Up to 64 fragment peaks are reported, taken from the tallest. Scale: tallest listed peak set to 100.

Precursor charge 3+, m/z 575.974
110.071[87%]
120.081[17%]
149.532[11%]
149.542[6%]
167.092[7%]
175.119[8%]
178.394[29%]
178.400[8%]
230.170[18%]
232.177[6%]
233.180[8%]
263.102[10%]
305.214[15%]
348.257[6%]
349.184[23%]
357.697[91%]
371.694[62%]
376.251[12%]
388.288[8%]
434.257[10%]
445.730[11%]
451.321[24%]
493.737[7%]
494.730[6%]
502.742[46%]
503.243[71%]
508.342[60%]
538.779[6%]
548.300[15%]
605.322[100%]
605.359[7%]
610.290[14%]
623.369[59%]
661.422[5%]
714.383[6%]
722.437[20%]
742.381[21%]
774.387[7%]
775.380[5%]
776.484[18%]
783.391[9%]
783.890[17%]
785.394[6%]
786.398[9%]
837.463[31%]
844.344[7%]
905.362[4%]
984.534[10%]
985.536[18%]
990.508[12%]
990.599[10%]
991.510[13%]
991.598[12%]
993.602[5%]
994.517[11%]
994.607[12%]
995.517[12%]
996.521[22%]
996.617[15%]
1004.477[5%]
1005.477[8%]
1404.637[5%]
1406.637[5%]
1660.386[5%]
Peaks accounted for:
  451.321 y1
  508.342 y2
  623.369 y3
  722.437 y4
  837.463 y5
  984.534 y6
  434.257 b1
  548.300 b2
  605.322 b3
  742.381 b4
  371.694 b4(2+)
  1004.477 b6
  502.742 b6(2+)
  605.359 y3-H2O
  493.737 b6-H2O(2+)
  714.383 a4
  263.102 FD internal
  110.071 immonium H
  120.081 immonium F
  305.214 intact tag
Best hit: [TMTpro]-ENGHFDVDGK[TMTpro] (high)
Mods: a TMTpro tag on the N-terminus and a TMTpro tag on K10 | Formula: C63[13C]14H118N16[15N]4O24 | Calculated monoisotopic mass: 1724.8979 Da | Share of listed intensity explained: 51% | Cleavages seen: 9 of 9 | Protein match: Protein disulfide-isomerase (PDI1, P17967) | Residues: 482-491 | Species: Saccharomyces cerevisiae | Observed mass: 1724.900 Da | Order not shown by the fragments: none

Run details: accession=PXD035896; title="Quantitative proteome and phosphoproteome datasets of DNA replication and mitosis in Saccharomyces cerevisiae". The sample analysed here came from Saccharomyces cerevisiae. The study profiles proteome and phosphoproteome changes during S-phase progression and mitotic arrest in budding yeast. Triplicate cultures were synchronized in G1 with alpha factor and released into fresh medium (harvested at 30 and 40 min, early and late S-phase) or into nocodazole (harvested at 90 min, mitotic arrest). Samples were multiplexed with TMT isobaric tags. Recorded for this sample: strain: W303; material: cells; genotype: wild type; medium: YEPD (yeast extract, peptone, glucose); method: TMT isobaric labelling. The protease here was trypsin. Fragmentation technique: HCD.